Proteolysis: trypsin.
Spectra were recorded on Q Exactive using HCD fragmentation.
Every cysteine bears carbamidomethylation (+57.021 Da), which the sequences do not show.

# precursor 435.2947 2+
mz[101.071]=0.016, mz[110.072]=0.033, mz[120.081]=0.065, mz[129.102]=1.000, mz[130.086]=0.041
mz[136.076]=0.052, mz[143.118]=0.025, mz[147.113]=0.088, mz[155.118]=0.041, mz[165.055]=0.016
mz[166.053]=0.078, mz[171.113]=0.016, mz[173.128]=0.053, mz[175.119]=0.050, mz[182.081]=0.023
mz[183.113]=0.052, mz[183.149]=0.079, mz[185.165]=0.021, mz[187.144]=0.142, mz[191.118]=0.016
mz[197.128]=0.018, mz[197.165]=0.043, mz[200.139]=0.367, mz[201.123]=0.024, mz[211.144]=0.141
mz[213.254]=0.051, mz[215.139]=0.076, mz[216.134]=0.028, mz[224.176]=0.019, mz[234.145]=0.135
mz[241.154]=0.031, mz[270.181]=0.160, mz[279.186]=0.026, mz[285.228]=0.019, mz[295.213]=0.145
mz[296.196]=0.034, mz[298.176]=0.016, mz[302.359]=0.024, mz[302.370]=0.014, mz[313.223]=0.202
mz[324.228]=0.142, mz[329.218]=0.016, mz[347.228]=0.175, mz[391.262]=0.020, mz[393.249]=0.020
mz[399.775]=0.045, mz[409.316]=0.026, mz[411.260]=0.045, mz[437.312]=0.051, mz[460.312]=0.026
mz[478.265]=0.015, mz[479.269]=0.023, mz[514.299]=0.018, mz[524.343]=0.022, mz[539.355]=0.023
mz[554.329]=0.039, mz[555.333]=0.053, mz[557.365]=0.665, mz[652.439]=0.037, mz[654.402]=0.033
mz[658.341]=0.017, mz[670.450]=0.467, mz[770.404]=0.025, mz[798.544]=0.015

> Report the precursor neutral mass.
Take the m/z, subtract 1.00728, multiply what remains by 2, and you get 868.575 Da.

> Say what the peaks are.
y1 +K: 147.11
y2 +S: 234.15
y3 +I: 347.23
y4 +I: 460.31
y5 +P: 557.37
y5++: 279.19
y6 +L: 670.45
y7 +K: 798.54
y7++: 399.78
b2 +AK: 200.14
b3 +L: 313.22
y1-H2O: 129.10
y1-NH3: 130.09
y2-H2O: 216.13
y3-H2O: 329.22
y5-H2O: 539.36
y5-H2O++: 270.18
y6-H2O: 652.44
y7-NH3++: 391.26
b2-NH3: 183.11
b3-H2O: 295.21
b3-NH3: 296.20
b4-NH3: 393.25
b4-NH3++: 197.13
a3: 285.23
internal IS-CO: 173.13
internal LP-CO: 183.15
internal IS: 201.12
internal LP: 211.14
internal LPI: 324.23
internal PIIS: 411.26
internal LPII: 437.31

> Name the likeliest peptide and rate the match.
1. AKLPIISK, secure, 99%

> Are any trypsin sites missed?
1 missed: after K2.